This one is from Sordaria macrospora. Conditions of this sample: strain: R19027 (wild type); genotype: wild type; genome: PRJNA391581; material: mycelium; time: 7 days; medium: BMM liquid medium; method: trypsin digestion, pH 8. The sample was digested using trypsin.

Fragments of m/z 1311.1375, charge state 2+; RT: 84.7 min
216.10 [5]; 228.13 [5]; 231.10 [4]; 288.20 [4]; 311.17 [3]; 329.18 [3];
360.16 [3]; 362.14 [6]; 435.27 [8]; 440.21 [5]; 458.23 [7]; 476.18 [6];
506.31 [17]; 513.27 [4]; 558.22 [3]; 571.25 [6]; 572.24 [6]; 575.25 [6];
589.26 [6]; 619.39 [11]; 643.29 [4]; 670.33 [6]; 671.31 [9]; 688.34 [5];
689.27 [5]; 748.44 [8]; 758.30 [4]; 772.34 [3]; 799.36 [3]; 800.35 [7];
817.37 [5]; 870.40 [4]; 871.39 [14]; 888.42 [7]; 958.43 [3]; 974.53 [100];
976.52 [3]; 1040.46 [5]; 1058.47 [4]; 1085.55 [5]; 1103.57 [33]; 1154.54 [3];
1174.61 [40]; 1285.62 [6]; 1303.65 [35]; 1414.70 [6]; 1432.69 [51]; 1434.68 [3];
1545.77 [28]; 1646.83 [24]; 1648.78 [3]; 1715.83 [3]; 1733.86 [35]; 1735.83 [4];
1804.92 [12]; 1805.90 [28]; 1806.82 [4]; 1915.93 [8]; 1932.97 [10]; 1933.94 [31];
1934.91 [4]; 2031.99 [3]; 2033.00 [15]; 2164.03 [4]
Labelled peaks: internal NT 216.10, b2 228.13, internal TE 231.10, y2 288.20, b3-H2O 311.17, b3 329.18, internal EMV 360.16, internal TEM 362.14, y3 435.27, b4-H2O 440.21, b4 458.23, internal NTEM 476.18, y4 506.31, b5-H2O 571.25, b5-NH3 572.24, b5 589.26, y5 619.39, b6-H2O 670.33, b6-NH3 671.31, b6 688.34, y6 748.44, b7-H2O 799.36, b7-NH3 800.35, b7 817.37, b8-H2O 870.40, b8-NH3 871.39, b8 888.42, y8 974.53, b10-H2O 1058.47, y9-H2O 1085.55, y9 1103.57, y10 1174.61, y11 1303.65, y12-H2O 1414.70, y12 1432.69, y13 1545.77, y14 1646.83, y15-H2O 1715.83, y15 1733.86, y17-H2O 1915.93, y17 1933.94, y18 2033.00, y19 2164.03
What it could be:
- LNTEMVEASTLEEAEPEEIAFIR: 0.99
Monoisotopic mass: 2620.2578 Da | Backbone bonds with an ion: 19 of 22 | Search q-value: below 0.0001 | Source protein: Glutamate synthase [NADH] (SMACR_02431, A0A8S8ZNE8) | Location: 1492-1514 | Protein's organism: Sordaria macrospora | Measured neutral mass: 2620.260 Da | Residues whose order the peaks leave open: L1-N2, P16-E17, I22-R23